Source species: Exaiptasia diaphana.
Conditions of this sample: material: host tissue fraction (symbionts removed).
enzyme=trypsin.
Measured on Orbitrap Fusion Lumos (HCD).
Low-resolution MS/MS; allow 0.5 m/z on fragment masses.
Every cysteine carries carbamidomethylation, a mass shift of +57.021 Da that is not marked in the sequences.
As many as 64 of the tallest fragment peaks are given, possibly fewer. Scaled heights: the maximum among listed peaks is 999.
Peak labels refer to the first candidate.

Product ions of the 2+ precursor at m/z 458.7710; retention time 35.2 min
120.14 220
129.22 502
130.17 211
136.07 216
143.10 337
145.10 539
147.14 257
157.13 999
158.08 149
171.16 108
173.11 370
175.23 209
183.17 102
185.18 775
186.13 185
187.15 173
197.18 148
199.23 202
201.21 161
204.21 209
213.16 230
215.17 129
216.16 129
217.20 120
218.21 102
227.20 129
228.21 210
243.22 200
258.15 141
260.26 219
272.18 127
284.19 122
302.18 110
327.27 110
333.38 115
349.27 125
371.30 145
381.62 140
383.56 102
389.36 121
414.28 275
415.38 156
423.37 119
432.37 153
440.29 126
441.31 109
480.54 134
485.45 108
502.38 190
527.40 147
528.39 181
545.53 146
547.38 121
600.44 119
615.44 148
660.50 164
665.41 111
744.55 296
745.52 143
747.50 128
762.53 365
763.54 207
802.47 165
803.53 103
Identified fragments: {"y1 +K": 147.14, "y2 +L": 260.26, "y3 +E": 389.36, "y4 +L": 502.38, "y5 +I": 615.44, "y6 +E": 744.55, "b2 +TA": 173.11, "b3 +E": 302.18, "b5 +IL": 528.39, "y1-H2O": 129.22, "y3-H2O": 371.30, "b3-H2O": 284.19, "a2": 145.10, "y6 13C": 745.52}
What it could be: {"TAEILELK": "99%"}
Modifications: none
Elemental formula: C41H73N9O14
Precursor error: -0.3 ppm
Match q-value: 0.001
Observed mass: 915.527 Da
Order not shown by the fragments: T1-A2